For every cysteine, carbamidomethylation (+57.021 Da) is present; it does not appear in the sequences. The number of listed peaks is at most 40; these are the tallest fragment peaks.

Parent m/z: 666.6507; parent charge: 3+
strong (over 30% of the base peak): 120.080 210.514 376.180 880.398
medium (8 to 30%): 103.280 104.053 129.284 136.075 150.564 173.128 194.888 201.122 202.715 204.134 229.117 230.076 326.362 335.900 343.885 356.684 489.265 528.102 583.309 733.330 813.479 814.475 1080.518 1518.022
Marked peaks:
imm(F)	120.080
a2	201.122
y2	204.134
b2	229.117
int(ND)	230.076
y4	376.180
y5	489.265
y7	733.330
y8	880.398
y10	1080.518
Possible sequences:
#1 LDEINDAFSLFDEIGDGK (0.90)
Mods: none; Theoretical neutral mass: 1996.9266 Da; Mass error: +1.9 ppm; Explained intensity: 55%; Bond coverage: 7 of 17; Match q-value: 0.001; Protein: Myosin-2 essential light chain-like (LOC116306524, A0A6P8J4P7); Order not fixed by the main ion series: L1-D2, E3-F8, S9-L10, D12-E13, G15-D16, G17-K18

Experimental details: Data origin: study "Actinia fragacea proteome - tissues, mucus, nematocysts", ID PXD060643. Species of origin: Actinia fragacea. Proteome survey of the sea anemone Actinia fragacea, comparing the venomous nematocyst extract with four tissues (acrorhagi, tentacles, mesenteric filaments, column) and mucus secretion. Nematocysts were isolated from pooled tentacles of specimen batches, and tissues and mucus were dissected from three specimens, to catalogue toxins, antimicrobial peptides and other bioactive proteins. Experimental condition: extract: SDT buffer protein extract, trypsin digest. The protease here was trypsin. Run on Q Exactive HF.